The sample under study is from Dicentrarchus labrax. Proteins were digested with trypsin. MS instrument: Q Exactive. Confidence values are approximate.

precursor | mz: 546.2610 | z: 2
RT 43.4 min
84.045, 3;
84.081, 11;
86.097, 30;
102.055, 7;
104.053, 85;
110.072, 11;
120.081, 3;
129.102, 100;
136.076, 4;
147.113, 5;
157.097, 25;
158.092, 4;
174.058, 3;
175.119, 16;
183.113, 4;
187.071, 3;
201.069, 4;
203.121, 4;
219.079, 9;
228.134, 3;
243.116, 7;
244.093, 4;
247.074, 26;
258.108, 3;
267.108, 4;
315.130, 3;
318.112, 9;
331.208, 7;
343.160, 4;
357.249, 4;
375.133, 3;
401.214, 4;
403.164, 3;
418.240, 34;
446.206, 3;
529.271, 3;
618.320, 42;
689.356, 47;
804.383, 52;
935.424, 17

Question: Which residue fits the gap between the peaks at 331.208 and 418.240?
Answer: Gap: 87.032 | Match: serine (S) | Residue mass: 87.032

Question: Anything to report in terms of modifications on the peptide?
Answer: No reportable modification.

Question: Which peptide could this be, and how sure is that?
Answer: GVMDAAESGVR, probability 99%

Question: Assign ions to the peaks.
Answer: 84.045 is imm. E-H2O | 102.055 is imm. E | 104.053 is imm. M | 129.102 is a2 | 157.097 is b2 | 158.092 is y1-NH3 | 175.119 is y1 | 187.071 is int DA | 219.079 is int MD-CO | 247.074 is int MD | 258.108 is int DAA | 318.112 is int MDA | 331.208 is y3 | 401.214 is y4-NH3 | 403.164 is b4 | 418.240 is y4 | 529.271 is y5-H2O | 618.320 is y6 | 689.356 is y7 | 804.383 is y8 | 935.424 is y9

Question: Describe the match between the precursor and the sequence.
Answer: Error in ppm: -0.2 (calculated m/z 546.2611).